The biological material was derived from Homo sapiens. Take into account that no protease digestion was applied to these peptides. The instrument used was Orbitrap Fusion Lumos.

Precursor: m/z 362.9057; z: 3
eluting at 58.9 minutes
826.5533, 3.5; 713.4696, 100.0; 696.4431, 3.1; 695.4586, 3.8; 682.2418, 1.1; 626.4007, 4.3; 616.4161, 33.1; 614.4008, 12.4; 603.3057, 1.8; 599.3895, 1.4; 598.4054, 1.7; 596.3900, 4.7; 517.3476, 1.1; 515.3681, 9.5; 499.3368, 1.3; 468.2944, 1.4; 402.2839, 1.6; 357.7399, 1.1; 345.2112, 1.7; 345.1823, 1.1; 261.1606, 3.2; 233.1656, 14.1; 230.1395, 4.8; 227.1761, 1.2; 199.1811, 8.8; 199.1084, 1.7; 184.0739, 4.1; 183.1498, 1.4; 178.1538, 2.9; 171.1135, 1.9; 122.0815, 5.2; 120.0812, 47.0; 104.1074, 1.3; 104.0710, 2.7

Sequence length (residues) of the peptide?
The peptide has 9 residues.

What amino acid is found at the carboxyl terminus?
Valine, i.e. V.

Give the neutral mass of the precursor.
The m/z less the proton mass (1.00728), all multiplied by 3, is 1085.695 Da.

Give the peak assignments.
y3+ = 402.2839, y4+ = 515.3681, y5+ = 616.4161, y6+ = 713.4696, y7+ = 826.5533, b2+ = 261.1606, y5-H2O+ = 598.4054, y5-NH3+ = 599.3895, y6-H2O+ = 695.4586, y6-NH3+ = 696.4431, a2+ = 233.1656, int(PT-CO) = 171.1135, int(PT) = 199.1084, int(LL-CO) = 199.1811, int(LL) = 227.1761, int(PTLR) = 468.2944, int(TLRK) = 499.3368, int(PTLRK) = 596.3900, F immonium = 120.0812

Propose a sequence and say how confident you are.
FLLPTLRKV
Certainty: firm

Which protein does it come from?
Leucine-rich repeat and WD repeat-containing protein 1 (LRWD1, Q9UFC0), residues 114 to 122.

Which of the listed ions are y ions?
y3, y4, y5, y6 and y7.

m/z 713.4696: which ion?
m/z 713.4696 represents y6+, namely the last 6 residues (PTLRKV), charge 1+.

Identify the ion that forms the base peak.
The signal at m/z 713.4696 is annotated y6+: the last 6 residues (PTLRKV), charge 1+.